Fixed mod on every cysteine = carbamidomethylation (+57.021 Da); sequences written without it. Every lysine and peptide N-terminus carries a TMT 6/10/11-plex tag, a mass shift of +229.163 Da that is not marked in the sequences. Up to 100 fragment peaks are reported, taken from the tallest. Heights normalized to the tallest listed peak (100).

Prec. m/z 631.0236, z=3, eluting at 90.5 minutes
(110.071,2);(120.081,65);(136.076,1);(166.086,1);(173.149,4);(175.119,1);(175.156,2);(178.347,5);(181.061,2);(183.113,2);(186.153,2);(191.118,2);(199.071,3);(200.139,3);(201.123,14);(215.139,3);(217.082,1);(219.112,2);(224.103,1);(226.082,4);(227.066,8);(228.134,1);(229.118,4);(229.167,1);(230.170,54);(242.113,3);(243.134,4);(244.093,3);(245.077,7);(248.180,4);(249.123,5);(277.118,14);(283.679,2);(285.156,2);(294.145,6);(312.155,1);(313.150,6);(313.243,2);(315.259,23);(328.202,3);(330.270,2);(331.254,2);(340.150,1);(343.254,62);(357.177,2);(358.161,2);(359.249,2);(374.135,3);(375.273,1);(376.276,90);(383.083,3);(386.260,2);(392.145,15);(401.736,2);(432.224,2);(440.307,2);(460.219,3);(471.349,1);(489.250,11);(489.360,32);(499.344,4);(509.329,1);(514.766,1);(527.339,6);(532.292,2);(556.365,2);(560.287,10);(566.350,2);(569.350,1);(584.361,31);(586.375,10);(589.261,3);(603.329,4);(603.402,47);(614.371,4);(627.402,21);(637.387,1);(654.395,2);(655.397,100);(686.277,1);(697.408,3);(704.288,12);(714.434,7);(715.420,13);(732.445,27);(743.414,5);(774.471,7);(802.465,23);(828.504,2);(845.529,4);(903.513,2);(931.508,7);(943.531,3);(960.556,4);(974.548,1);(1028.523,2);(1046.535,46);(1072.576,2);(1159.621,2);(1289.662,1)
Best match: IPSGAFEDLENLK
Est. probability: 0.99
Modifications: only the fixed ones | Calculated monoisotopic mass: 1890.0504 Da | Bonds covered: 12 of 12 | Observed mass: 1890.049 Da | Order not fixed by the main ion series: none
What each peak is: 655.397 -> b5, 376.276 -> y1, 120.081 -> immonium F, 343.254 -> b1, 230.170 -> tag ion, 603.402 -> y3, 1046.535 -> b8, 489.360 -> y2, 584.361 -> b4, 732.445 -> y4, 315.259 -> a1, 802.465 -> b6, 627.402 -> a5, 392.145 -> internal FED, 277.118 -> internal FE, 201.123 -> internal DL-CO, 715.420 -> y4-NH3, 586.375 -> y3-NH3, 227.066 -> internal ED-H2O, 931.508 -> b7, 245.077 -> internal ED, 774.471 -> a6, 714.434 -> y4-H2O, 527.339 -> b3, 313.150 -> internal PSGA, 249.123 -> internal FE-CO, 845.529 -> y5, 960.556 -> y6, 499.344 -> a3, 243.134 -> internal LE, 229.118 -> internal DL, 226.082 -> internal EN-H2O, 200.139 -> internal NL-CO, 242.113 -> internal PSG, 943.531 -> y6-NH3, 374.135 -> internal FED-H2O, 215.139 -> internal LE-CO, 244.093 -> internal EN, 460.219 -> internal PSGAF, 589.261 -> internal PSGAFE, 903.513 -> a7, 191.118 -> internal AF-CO, 359.249 -> y1-NH3, 1028.523 -> b8-H2O, 219.112 -> internal AF, 1159.621 -> b9, 828.504 -> y5-NH3, 566.350 -> b4-H2O, 357.177 -> internal LEN, 440.307 -> b2, 358.161 -> internal EDL, 556.365 -> a4, 1072.576 -> y7-NH3, 509.329 -> b3-H2O, 471.349 -> y2-H2O, 217.082 -> internal ED-CO, 340.150 -> internal EDL-H2O, 637.387 -> b5-H2O, 228.134 -> internal NL, 224.103 -> internal PSG-H2O

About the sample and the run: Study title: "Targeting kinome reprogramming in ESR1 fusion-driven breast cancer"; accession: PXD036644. Organisms in this study: Homo sapiens and Mus musculus. Sample conditions: material: patient-derived xenograft tumor; clinical group: ER-positive breast cancer; fraction: 05. Proteolysis: trypsin. Fragmentation by HCD; spectra measured on LTQ Orbitrap.